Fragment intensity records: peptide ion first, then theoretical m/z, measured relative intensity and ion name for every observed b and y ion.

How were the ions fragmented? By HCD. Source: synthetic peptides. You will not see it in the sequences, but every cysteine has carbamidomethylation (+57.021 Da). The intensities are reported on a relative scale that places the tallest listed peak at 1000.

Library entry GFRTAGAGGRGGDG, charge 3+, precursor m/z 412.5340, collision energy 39
181.103 ... 10 (b3++)
191.066 ... 91 (y2+)
205.097 ... 60 (b2+)
231.109 ... 15 (y5++)
248.088 ... 10 (y3+)
288.130 ... 4 (y7++)
295.656 ... 5 (b6++)
305.109 ... 30 (y4+)
323.649 ... 5 (y8++)
331.174 ... 7 (b7++)
361.198 ... 230 (b3+)
461.210 ... 34 (y5+)
462.246 ... 119 (b4+)
466.246 ... 15 (b10++)
494.757 ... 8 (b11++)
516.253 ... 72 (y12++)
518.232 ... 242 (y6+)
523.268 ... 8 (b12++)
533.283 ... 112 (b5+)
575.253 ... 1000 (y7+)
580.781 ... 27 (b13++)
589.787 ... 7 (y13++)
590.305 ... 428 (b6+)
646.290 ... 120 (y8+)
661.342 ... 29 (b7+)
703.312 ... 123 (y9+)
718.363 ... 6 (b8+)
774.349 ... 12 (y10+)
775.385 ... 8 (b9+)
875.397 ... 7 (y11+)

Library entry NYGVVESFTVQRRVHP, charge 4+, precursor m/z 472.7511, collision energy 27
116.071 ... 256 (y1+)
278.114 ... 112 (b2+)
409.563 ... 91 (y10+++)
434.203 ... 37 (b4+)
446.267 ... 51 (y7++)
452.577 ... 52 (y11+++)
485.600 ... 337 (y12+++)
496.791 ... 142 (y8++)
518.623 ... 83 (y13+++)
537.630 ... 85 (y14+++)
570.325 ... 192 (y9++)
613.841 ... 674 (y10++)
678.363 ... 1000 (y11++)
727.897 ... 928 (y12++)
805.942 ... 98 (y14++)

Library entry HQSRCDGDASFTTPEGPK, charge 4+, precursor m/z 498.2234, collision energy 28
147.113 ... 48 (y1+)
244.166 ... 38 (y2+)
264.145 ... 195 (y5++)
266.125 ... 66 (b2+)
301.187 ... 219 (y3+)
314.669 ... 51 (y6++)
372.149 ... 17 (b10+++)
392.661 ... 79 (b6++)
421.172 ... 27 (b11+++)
421.172 ... 27 (b7++)
430.230 ... 65 (y4+)
454.855 ... 10 (b12+++)
478.686 ... 317 (b8++)
514.204 ... 475 (b9++)
527.282 ... 949 (y5+)
557.720 ... 1000 (b10++)
628.330 ... 364 (y6+)
631.254 ... 152 (b11++)
681.778 ... 72 (b12++)
729.378 ... 373 (y7+)
784.315 ... 15 (b6+)
876.446 ... 52 (y8+)
956.364 ... 14 (b8+)
1027.401 ... 10 (b9+)
1114.433 ... 15 (b10+)

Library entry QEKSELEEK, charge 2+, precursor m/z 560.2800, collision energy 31
147.113 ... 1000 (y1+)
276.155 ... 511 (y2+)
431.729 ... 103 (y7++)
518.282 ... 105 (y4+)
647.325 ... 113 (y5+)
734.357 ... 501 (y6+)
862.452 ... 383 (y7+)

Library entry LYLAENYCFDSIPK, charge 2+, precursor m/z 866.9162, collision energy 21
147.113 ... 18 (y1+)
244.166 ... 626 (y2+)
277.155 ... 397 (b2+)
357.250 ... 42 (y3+)
390.239 ... 239 (b3+)
444.282 ... 65 (y4+)
461.276 ... 115 (b4+)
515.239 ... 3 (y8++)
559.309 ... 56 (y5+)
590.318 ... 78 (b5+)
636.782 ... 19 (y10++)
672.300 ... 25 (y11++)
704.361 ... 54 (b6+)
706.377 ... 66 (y6+)
728.842 ... 313 (y12++)
810.374 ... 71 (y13++)
867.425 ... 1000 (b7+)
1027.455 ... 19 (b8+)
1029.471 ... 154 (y8+)
1143.514 ... 236 (y9+)
1174.524 ... 18 (b9+)
1272.557 ... 253 (y10+)
1289.551 ... 31 (b10+)
1343.594 ... 295 (y11+)
1376.583 ... 30 (b11+)
1456.678 ... 132 (y12+)
1489.667 ... 80 (b12+)

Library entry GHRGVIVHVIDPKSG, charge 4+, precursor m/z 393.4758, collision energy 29
163.071 ... 210 (y2+)
176.098 ... 46 (b3++)
254.143 ... 63 (b5++)
286.168 ... 238 (b8+++)
291.166 ... 115 (y3+)
310.685 ... 96 (b6++)
319.191 ... 23 (b9+++)
360.219 ... 198 (b7++)
388.219 ... 680 (y4+)
395.228 ... 337 (b11+++)
428.749 ... 1000 (b8++)
478.283 ... 228 (b9++)
503.246 ... 115 (y5+)
507.279 ... 65 (b5+)
592.338 ... 266 (b11++)
616.330 ... 116 (y6+)
620.363 ... 138 (b6+)
715.398 ... 35 (y7+)
719.431 ... 509 (b7+)

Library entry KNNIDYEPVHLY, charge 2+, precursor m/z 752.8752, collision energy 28
182.081 ... 13 (y1+)
243.145 ... 51 (b2+)
295.165 ... 80 (y2+)
357.188 ... 35 (b3+)
432.224 ... 304 (y3+)
439.206 ... 12 (b7++)
470.272 ... 73 (b4+)
487.733 ... 23 (b8++)
531.293 ... 14 (y4+)
585.299 ... 117 (b5+)
605.796 ... 1000 (b10++)
628.345 ... 276 (y5+)
662.338 ... 365 (b11++)
688.828 ... 6 (y11++)
748.362 ... 40 (b6+)
757.388 ... 40 (y6+)
877.405 ... 170 (b7+)
920.451 ... 94 (y7+)
974.458 ... 10 (b8+)
1035.478 ... 157 (y8+)
1073.526 ... 417 (b9+)
1148.562 ... 39 (y9+)
1210.585 ... 39 (b10+)
1262.605 ... 49 (y10+)
1376.648 ... 45 (y11+)

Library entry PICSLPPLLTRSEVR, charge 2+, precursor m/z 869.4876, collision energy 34
175.119 ... 864 (y1+)
211.144 ... 276 (b2+)
274.187 ... 1000 (y2+)
371.175 ... 381 (b3+)
458.207 ... 419 (b4+)
571.291 ... 123 (b5+)
584.346 ... 850 (y10++)
640.888 ... 110 (y11++)
747.411 ... 78 (y6+)
764.419 ... 314 (y13++)
820.961 ... 130 (y14++)
860.495 ... 470 (y7+)
1070.632 ... 120 (y9+)
1167.684 ... 792 (y10+)
1464.788 ... 478 (b13+)
1527.831 ... 104 (y13+)
1563.856 ... 107 (b14+)